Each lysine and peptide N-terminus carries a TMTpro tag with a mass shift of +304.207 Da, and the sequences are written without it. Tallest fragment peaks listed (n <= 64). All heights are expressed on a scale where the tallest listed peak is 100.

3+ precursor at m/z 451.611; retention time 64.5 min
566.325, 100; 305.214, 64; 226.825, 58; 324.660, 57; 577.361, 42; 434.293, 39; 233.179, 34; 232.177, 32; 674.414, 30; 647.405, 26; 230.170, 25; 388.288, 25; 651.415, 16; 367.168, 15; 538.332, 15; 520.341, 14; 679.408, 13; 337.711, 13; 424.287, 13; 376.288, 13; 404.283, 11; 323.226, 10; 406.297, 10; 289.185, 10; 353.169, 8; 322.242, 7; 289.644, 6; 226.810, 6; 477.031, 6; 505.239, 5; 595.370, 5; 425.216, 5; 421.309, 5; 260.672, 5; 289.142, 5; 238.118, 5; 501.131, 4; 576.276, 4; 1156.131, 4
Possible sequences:
1. FNIPGS(-18.01)K (confidence 90%)
Modifications: dehydration on S6; Chemical formula: C51[13C]14H103N11[15N]4O15; Calculated monoisotopic mass: 1351.8109 Da; Explained intensity: 49%; Neutral mass: 1351.811 Da; Stretches of unproven order: F1-N2, S6-K7
What each peak is:
- y2^2+, 260.672
- y3^2+, 289.185
- cleaved tag, 305.214
- y4^2+, 337.711
- a1, 424.287
- y1-17, 434.293
- y2, 520.341
- a2, 538.332
- b2, 566.325
- y3, 577.361
- a3, 651.415
- y4, 674.414
- b3, 679.408

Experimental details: Protein digestion was performed with trypsin. The mass spectrometer used for acquisition was Orbitrap Fusion Lumos.